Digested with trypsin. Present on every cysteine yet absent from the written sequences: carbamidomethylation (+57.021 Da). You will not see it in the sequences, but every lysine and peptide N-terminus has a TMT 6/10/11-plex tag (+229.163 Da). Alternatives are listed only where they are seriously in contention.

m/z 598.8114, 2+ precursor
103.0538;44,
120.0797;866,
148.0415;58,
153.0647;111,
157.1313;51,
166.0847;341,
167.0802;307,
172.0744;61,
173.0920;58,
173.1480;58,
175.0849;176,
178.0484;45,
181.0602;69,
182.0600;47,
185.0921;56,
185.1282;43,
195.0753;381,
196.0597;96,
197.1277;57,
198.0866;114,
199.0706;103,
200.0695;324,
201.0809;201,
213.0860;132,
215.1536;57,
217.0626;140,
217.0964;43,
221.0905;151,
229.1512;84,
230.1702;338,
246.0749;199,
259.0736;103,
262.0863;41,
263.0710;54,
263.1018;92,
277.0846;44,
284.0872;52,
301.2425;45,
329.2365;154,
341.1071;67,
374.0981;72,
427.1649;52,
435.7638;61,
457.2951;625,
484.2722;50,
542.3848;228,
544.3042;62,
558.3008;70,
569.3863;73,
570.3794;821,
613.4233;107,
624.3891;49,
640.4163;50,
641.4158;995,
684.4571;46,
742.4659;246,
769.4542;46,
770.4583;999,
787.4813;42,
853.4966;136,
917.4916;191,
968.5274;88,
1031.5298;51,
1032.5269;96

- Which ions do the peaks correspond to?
  166.08: y1+ +F, 427.16: y3+ +M(ox)N, 329.24: b1+ +V, 457.30: b2+ +Q, 570.38: b3+ +L, 641.42: b4+ +A, 770.46: b5+ +E, 917.49: b6+ +M(ox), 1031.53: b7+ +N, 263.10: y2-NH3+, 624.39: b4-NH3+, 853.50: b6-CH4SO+, 301.24: a1+, 542.38: a3+, 613.42: a4+, 742.47: a5+, 157.13: int. LA-CO, 185.13: int. LA, 259.07: int. EM(ox)-H2O, 262.09: int. M(ox)N, 277.08: int. EM(ox), 120.08: imm F, 230.17: cleaved tag

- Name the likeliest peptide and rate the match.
  VQLAEM(ox)NF 0.99

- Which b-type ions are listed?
  b1, b2, b3, b4, b5, b6 and b7.